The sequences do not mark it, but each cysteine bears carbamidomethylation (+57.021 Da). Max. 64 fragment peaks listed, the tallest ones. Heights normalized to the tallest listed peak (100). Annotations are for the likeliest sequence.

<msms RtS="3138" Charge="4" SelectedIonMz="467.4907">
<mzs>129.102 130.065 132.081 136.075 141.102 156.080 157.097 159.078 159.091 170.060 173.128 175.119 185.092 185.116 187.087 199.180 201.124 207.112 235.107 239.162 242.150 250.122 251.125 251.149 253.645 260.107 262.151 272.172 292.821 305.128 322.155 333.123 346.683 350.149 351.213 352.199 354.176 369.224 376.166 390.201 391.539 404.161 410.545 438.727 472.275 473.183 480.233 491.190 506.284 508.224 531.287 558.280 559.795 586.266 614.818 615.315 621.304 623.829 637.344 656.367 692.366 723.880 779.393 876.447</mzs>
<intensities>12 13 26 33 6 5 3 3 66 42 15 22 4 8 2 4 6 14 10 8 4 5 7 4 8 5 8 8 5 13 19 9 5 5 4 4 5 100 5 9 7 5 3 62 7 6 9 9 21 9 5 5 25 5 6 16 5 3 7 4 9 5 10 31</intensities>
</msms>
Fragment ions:
m/z 369.224: y3
m/z 159.091: immonium W
m/z 438.727: y7(2+)
m/z 136.075: immonium Y
m/z 876.447: y7
m/z 559.795: y8(2+)
m/z 175.119: y1
m/z 506.284: y4
m/z 322.155: a2
m/z 615.315: y9-17(2+)
m/z 173.128: internal SL-28
m/z 207.112: internal YA-28
m/z 779.393: y6
m/z 235.107: internal YA
m/z 508.224: b4
m/z 390.201: y6(2+)
m/z 692.366: y5
m/z 272.172: y2
m/z 253.645: y4(2+)
m/z 185.116: y3(2+)
m/z 614.818: y9-18(2+)
m/z 201.124: internal SL
m/z 723.880: y11(2+)
m/z 621.304: b5
m/z 350.149: b2
m/z 346.683: y5(2+)
m/z 292.821: y7(3+)
m/z 351.213: y3-18
m/z 352.199: y3-17
m/z 242.150: internal LQ
m/z 185.092: internal PS
m/z 159.078: internal AS
m/z 623.829: y9(2+)
m/z 157.097: internal PS-28
Top candidate: WYASLQK(+114.04)PSWHPPR
Probability: 0.99
Formula: C88H123N25O21; Precursor error: +0.6 ppm; Share of listed intensity explained: 69%; Bonds covered: 12 of 13; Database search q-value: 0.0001; Protein match: Translocator protein (Tspo, P50637); Location: 33-46; Measured neutral mass: 1865.934 Da; Stretches of unproven order: W1-Y2

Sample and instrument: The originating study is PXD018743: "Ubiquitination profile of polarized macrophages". Taxon: Mus musculus. Protein digestion was performed with trypsin. Instrument: Q Exactive (fragmentation by HCD).